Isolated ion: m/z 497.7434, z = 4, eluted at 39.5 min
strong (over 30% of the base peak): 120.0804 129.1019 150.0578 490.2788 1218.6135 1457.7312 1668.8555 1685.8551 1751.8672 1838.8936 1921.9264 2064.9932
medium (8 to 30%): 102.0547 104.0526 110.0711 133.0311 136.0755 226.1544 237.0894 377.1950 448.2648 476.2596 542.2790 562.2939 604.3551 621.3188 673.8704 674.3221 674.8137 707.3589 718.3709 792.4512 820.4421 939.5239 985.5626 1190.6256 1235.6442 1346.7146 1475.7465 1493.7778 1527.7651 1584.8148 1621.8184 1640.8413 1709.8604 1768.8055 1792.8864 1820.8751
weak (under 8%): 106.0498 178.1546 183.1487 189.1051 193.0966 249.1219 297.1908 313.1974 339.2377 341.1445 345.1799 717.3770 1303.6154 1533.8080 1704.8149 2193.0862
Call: GRVYKCLFNHKFEESM (0.99)
Modified residues: none
Chemical formula: C89H134N24O24S2
Mass error: +0.0 ppm
Matched intensity: 42%
Protein's organism: Bos taurus
Neutral mass: 1986.944 Da
Order taken from the database: G1-V3, F8-H10
Matched peaks: {"102.05": "E immonium", "104.05": "M immonium", "110.07": "H immonium", "120.08": "F immonium", "136.08": "Y immonium", "150.06": "y1", "237.09": "y2", "313.20": "b3", "345.18": "b6-H2O(2+)", "448.26": "a4", "476.26": "b4", "604.36": "b5", "707.36": "b6", "792.45": "a7", "820.44": "b7", "1190.63": "a10", "1218.61": "b10", "1346.71": "b11", "1493.78": "b12", "1751.87": "b14", "1820.88": "b15-H2O", "1838.89": "b15"}

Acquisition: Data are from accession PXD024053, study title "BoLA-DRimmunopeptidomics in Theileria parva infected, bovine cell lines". Biological source: Bos taurus. Digestion protocol: none (no protease).